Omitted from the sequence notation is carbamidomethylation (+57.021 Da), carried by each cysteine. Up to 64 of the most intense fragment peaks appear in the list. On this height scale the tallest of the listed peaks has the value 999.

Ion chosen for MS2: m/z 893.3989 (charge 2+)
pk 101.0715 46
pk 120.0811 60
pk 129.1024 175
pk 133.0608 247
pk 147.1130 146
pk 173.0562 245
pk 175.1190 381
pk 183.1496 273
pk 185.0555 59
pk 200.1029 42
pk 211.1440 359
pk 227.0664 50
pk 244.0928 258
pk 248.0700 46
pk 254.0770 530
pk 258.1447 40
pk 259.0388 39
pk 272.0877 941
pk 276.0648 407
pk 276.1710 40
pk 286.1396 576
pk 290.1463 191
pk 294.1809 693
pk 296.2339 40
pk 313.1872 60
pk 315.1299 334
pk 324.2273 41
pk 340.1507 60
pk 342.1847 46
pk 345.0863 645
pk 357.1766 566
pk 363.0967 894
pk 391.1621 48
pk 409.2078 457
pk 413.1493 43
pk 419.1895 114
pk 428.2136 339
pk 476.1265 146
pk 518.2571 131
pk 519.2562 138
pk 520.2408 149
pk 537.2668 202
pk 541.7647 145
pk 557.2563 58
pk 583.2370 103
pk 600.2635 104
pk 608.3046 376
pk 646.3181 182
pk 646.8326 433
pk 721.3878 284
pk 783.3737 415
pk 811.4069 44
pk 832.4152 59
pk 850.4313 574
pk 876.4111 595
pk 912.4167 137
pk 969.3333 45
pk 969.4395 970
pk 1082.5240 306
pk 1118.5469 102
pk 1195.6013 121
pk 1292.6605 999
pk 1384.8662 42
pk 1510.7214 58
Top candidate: DCSMPLIGEHQVEDR
Probability correct: 0.99
Modifications: only the fixed ones; Monoisotopic mass: 1784.7822 Da; Share of listed intensity explained: 49%; Bond coverage: 13 of 14; Protein: Synapsin-2 (SYN2, Q92777); Protein's organism: Homo sapiens; Stretches of unproven order: D1-C2
Labelled peaks:
pk 101.0715 46 = imm. Q
pk 120.0811 60 = unknown
pk 129.1024 175 = unknown
pk 133.0608 247 = unknown
pk 147.1130 146 = unknown
pk 173.0562 245 = unknown
pk 175.1190 381 = y1
pk 183.1496 273 = internal-PL-CO
pk 185.0555 59 = unknown
pk 200.1029 42 = unknown
pk 211.1440 359 = internal-PL
pk 227.0664 50 = unknown
pk 244.0928 258 = unknown
pk 248.0700 46 = a2
pk 254.0770 530 = unknown
pk 258.1447 40 = unknown
pk 259.0388 39 = unknown
pk 272.0877 941 = unknown
pk 276.0648 407 = b2
pk 276.1710 40 = unknown
pk 286.1396 576 = unknown
pk 290.1463 191 = y2
pk 294.1809 693 = unknown
pk 296.2339 40 = unknown
pk 313.1872 60 = unknown
pk 315.1299 334 = unknown
pk 324.2273 41 = internal-PLI
pk 340.1507 60 = unknown
pk 342.1847 46 = internal-MPL
pk 345.0863 645 = b3-H2O
pk 357.1766 566 = internal-QVE
pk 363.0967 894 = b3
pk 391.1621 48 = unknown
pk 409.2078 457 = unknown
pk 413.1493 43 = unknown
pk 419.1895 114 = y3
pk 428.2136 339 = unknown
pk 476.1265 146 = b4-H2O
pk 518.2571 131 = y4
pk 519.2562 138 = unknown
pk 520.2408 149 = unknown
pk 537.2668 202 = unknown
pk 541.7647 145 = y9²⁺
pk 557.2563 58 = unknown
pk 583.2370 103 = unknown
pk 600.2635 104 = unknown
pk 608.3046 376 = unknown
pk 646.3181 182 = y5
pk 646.8326 433 = y11²⁺
pk 721.3878 284 = unknown
pk 783.3737 415 = y6
pk 811.4069 44 = unknown
pk 832.4152 59 = unknown
pk 850.4313 574 = unknown
pk 876.4111 595 = unknown
pk 912.4167 137 = y7
pk 969.3333 45 = unknown
pk 969.4395 970 = y8
pk 1082.5240 306 = y9
pk 1118.5469 102 = unknown
pk 1195.6013 121 = y10
pk 1292.6605 999 = y11
pk 1384.8662 42 = unknown
pk 1510.7214 58 = y13

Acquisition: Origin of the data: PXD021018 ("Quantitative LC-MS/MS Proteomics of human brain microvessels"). Derived from Homo sapiens. Experimental condition: material: brain microvessels; extract: tryptic peptides (FASP). Proteins were digested with trypsin. MS/MS on Q Exactive HF, fragmentation by HCD.